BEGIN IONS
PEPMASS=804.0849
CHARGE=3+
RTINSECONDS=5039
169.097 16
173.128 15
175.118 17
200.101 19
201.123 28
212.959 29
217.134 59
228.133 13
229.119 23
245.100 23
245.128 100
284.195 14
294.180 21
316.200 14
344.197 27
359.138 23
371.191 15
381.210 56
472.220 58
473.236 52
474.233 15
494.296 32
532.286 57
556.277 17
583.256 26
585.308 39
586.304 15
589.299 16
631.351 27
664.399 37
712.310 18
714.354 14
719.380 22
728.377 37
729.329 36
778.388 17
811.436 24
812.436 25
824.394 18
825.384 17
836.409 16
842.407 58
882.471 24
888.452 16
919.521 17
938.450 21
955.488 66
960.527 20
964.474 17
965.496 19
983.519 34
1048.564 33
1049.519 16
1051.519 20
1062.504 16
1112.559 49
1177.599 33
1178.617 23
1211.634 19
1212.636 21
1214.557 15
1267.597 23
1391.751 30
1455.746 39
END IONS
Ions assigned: y2 at 294.180; y3 at 381.210; y4 at 494.296; y6 at 664.399; y7 at 811.436; y8 at 882.471; y9 at 983.519; y10 at 1112.559; y11 at 1211.634; y13 at 1455.746; y13 2+ at 728.377; b3 at 371.191; b7 at 842.407; b8 at 955.488; y9-CH4SO at 919.521; y10-CH4SO at 1048.564; y13-CH4SO at 1391.751; y13-H2O 2+ at 719.380; b7-H2O at 824.394; b7-NH3 at 825.384; int(GLL) at 284.195; int(PFV) at 344.197; int(PM[Oxidation]N) at 359.138; int(PM[Oxidation]NL) at 472.220; int(PFVE) at 473.236; y7 iso1 at 812.436; y11 iso1 at 1212.636
Peptide: LEQPM[Oxidation]NLIPFVETAM[Oxidation]GLLSFK
Posterior probability: 0.99
Alternatives: none
Modifications: oxidation on M5 and oxidation on M15
Elemental formula: C110H176N24O32S2
Monoisotopic mass: 2409.2324 Da
Precursor mass error: +0.2 ppm
Matched intensity: 49%
Bonds covered: 12 of 20
Measured neutral mass: 2409.233 Da
Residues the ladder does not order: L1-Q3, P4-L7, P9-F10, G16-L17, F20-K21

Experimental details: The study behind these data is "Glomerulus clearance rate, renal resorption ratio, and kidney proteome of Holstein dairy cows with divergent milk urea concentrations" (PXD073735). The sample was obtained from Bos taurus. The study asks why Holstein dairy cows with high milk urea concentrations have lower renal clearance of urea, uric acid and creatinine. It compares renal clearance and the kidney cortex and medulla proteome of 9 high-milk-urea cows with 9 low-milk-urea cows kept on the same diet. Recorded for this sample: strain: German Holstein; material: kidney cortex and medulla; medium: total mixed ration, 15% crude protein. Enzyme: trypsin. Instrument = Q Exactive HF.